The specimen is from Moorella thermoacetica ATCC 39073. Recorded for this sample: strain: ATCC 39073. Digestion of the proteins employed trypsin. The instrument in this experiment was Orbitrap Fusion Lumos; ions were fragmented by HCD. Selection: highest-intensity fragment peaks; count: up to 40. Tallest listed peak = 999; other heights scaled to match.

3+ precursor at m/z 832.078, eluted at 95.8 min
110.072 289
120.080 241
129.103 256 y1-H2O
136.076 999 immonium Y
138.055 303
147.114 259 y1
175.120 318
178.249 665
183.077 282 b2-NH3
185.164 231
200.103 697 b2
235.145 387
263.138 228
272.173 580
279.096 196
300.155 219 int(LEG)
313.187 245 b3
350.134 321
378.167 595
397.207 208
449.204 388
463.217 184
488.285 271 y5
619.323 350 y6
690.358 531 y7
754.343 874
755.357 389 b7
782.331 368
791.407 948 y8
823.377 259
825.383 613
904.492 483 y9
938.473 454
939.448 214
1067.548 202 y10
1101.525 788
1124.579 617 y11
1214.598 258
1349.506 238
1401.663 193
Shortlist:
#1 AQLEGQQLDSQTAGYLTAMAQAAK, probability 90%
Modifications: none
Formula: C105H172N30O38S
Theoretical neutral mass: 2493.2170 Da
Share of listed intensity explained: 42%
Bond coverage: 11 of 23
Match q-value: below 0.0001
Measured neutral mass: 2493.212 Da